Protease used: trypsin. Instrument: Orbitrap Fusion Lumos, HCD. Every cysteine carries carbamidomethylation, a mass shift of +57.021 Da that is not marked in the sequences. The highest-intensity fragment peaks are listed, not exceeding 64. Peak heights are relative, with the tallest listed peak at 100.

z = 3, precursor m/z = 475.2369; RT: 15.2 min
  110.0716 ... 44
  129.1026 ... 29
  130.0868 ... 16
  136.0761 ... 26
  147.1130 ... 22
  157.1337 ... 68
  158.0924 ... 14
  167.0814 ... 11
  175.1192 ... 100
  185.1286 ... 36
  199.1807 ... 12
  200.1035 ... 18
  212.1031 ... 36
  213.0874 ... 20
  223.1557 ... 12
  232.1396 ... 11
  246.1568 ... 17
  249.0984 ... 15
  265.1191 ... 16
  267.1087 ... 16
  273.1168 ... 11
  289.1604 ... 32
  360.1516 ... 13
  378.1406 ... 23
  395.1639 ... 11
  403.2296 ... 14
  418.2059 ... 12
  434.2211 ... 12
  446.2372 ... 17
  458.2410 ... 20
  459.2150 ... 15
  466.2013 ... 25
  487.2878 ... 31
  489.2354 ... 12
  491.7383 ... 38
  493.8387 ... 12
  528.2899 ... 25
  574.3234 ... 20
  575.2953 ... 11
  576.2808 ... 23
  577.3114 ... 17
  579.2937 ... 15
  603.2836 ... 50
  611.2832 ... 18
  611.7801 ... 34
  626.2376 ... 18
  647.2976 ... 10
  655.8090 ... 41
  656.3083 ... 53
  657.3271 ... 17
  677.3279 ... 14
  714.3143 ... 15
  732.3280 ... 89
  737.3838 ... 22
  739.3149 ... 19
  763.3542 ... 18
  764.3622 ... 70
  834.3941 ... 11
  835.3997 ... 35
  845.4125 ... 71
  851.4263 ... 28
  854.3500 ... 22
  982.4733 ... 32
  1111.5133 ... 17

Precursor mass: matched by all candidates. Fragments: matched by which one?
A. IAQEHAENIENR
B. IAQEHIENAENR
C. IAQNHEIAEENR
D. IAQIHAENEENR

It is B, IAQEHIENAENR. Count the b and y ions that match: 10 for A, 13 for B, 6 for C and 6 for D.

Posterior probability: 0.99
Peaks accounted for:
110.0716 imm. H
157.1337 a2
158.0924 y1-NH3
175.1192 y1
185.1286 b2
200.1035 internal-AQ
249.0984 internal-EH-H2O
267.1087 internal-EH
289.1604 y2
418.2059 y3
466.2013 internal-AQEH
489.2354 y4
491.7383 y8++
579.2937 b5
603.2836 y5
611.2832 y10-H2O++
611.7801 y10-NH3++
647.2976 y11-NH3++
655.8090 y11++
656.3083 y11++ iso1
714.3143 y6-H2O
732.3280 y6
845.4125 y7
982.4733 y8
1111.5133 y9